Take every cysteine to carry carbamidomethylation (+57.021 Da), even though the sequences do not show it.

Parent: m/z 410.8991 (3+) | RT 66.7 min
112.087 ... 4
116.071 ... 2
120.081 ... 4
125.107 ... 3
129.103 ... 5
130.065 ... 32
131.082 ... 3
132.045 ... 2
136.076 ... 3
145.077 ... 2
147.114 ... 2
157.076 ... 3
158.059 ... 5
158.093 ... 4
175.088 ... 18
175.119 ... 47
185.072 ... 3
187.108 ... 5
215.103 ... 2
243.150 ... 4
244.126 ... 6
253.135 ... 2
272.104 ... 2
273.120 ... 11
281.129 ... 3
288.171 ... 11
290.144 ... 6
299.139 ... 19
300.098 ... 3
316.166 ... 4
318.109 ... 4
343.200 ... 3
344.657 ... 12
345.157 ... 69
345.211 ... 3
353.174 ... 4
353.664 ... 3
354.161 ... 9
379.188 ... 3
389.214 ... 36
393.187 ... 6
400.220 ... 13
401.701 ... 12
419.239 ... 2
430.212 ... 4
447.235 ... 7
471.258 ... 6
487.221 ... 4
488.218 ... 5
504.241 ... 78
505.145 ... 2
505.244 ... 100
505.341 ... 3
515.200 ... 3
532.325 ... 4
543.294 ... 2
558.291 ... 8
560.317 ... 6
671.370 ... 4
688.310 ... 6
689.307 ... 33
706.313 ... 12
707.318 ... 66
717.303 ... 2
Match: KGNFILSAGVD[Dehydrated]K (prob. 0.30)
Precursor neutral mass: 1229.675 Da
Explained peaks:
  120.081 F immonium
  129.103 y1-H2O
  147.114 y1
  244.126 y2
  343.200 y3
  400.220 y4
  419.239 a4
  430.212 b4-NH3
  447.235 b4
  471.258 y5
  532.325 a5
  543.294 b5-NH3
  558.291 y6
  560.317 b5
  671.370 y7

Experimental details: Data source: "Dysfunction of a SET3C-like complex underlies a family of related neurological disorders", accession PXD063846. The origin of the sample is Mus musculus. Recorded for this sample: strain: Flp-In T-REx 293; material: cells; genotype: TBLR1 knockout; treatment: bait: wild-type TBLR1-mCherry. Protease: trypsin. The technique used to fragment the peptides was HCD.